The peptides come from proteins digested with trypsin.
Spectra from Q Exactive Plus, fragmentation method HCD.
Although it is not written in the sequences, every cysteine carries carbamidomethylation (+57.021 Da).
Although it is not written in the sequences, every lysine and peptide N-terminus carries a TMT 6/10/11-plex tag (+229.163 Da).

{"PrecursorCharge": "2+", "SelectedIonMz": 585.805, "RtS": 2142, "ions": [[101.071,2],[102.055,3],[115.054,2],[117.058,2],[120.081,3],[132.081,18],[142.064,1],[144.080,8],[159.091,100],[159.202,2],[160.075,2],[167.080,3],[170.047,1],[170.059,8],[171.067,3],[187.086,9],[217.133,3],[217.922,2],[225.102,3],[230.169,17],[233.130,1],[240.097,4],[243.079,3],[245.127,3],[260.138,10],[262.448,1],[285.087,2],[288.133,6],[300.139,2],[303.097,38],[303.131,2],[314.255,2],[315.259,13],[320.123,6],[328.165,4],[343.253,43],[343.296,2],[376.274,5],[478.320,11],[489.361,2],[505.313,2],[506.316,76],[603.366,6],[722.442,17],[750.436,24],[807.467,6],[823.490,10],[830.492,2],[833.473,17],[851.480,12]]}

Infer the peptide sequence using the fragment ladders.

The precursor, m/z 585.805 with charge state 2+, has neutral mass 1169.595 Da.

b ladder, starting at 1.007 for a proton, read from the N-terminus:
b1 343.253: +342.246 = L/I with the terminal +229.16
b2 506.316: +163.063 = Y
b3 603.366: +97.050 = P
b4 750.436: +147.070 = F
b5 851.480: +101.044 = T
How far from the last b ion to MH+ minus water? 301.11 = perhaps D + W (order unknown)

Reading, N- to C-terminus: LYPFT(301.11 Da) (unresolved stretches are given as masses). L = Leu or Ile.

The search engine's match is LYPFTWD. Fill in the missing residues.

- WD: calculated 301.106, observed 301.11
Peptide mass: 1169.596 Da (calculated).

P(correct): 0.95
Labelled peaks: Imm-F at 120.081; Imm-W at 159.091; internal PF-CO at 217.133; intact tag at 230.169; internal PF at 245.127; internal TW-CO at 260.138; internal TW at 288.133; a1 at 315.259; y2 at 320.123; b1 at 343.253; a2 at 478.320; b2 at 506.316; b3 at 603.366; a4 at 722.442; b4 at 750.436; a5 at 823.490; b5-H2O at 833.473; b5 at 851.480